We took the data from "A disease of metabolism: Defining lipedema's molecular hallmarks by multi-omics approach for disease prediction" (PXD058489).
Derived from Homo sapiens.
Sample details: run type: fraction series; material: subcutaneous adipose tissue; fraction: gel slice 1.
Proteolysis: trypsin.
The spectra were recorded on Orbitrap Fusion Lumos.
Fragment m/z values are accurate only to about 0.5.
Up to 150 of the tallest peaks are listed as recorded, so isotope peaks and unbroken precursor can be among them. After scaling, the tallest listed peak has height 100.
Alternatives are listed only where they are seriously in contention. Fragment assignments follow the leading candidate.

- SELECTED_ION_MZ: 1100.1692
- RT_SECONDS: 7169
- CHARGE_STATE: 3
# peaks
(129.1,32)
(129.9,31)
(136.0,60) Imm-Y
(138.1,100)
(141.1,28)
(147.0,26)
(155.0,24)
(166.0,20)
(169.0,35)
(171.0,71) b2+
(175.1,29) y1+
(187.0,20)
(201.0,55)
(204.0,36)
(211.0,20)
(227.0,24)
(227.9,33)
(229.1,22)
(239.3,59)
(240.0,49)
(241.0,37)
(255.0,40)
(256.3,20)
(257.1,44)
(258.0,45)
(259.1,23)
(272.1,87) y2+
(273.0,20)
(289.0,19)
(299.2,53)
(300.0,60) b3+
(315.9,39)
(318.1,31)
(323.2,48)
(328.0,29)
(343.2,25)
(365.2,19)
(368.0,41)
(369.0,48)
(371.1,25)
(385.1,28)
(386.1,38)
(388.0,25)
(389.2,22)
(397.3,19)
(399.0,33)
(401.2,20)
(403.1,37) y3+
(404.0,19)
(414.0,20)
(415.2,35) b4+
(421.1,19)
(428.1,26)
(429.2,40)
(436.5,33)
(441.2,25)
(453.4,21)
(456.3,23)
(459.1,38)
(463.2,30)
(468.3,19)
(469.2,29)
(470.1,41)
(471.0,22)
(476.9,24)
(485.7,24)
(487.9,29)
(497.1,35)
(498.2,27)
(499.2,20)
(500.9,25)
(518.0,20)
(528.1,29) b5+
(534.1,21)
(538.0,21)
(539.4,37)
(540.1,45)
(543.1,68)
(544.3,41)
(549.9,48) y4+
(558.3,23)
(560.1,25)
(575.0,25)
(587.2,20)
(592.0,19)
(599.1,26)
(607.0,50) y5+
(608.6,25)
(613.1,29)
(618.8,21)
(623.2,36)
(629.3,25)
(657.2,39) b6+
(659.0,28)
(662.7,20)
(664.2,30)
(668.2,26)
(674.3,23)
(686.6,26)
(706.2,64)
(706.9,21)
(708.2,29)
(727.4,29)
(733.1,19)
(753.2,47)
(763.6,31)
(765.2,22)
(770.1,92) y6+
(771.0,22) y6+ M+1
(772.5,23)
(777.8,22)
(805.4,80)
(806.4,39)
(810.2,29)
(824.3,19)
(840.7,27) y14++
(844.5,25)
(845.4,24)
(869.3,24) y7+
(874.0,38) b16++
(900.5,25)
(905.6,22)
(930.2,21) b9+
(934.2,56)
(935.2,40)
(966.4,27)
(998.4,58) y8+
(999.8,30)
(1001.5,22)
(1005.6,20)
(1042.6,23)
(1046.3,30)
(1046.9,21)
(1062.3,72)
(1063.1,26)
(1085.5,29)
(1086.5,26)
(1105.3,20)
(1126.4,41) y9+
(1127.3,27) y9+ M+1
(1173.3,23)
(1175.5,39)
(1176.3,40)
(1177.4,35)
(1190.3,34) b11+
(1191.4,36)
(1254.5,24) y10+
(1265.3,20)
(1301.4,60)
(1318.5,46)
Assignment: VAEDLESEGLM(ox)AEEVQAVQQQEVYGM(ox)MPR
P(correct): 90%
Other contenders: VAEDLESEGLM(ox)AEEVQAVQQQEVYGMM(ox)PR [5%]
The doubt is over which residue is modified.
Error: +0.6 ppm | Explained intensity: 19% | Cleavages seen: 19 of 28 | Source protein: Spectrin alpha chain, non-erythrocytic 1 (SPTAN1, Q13813) | Precursor neutral mass: 3297.486 Da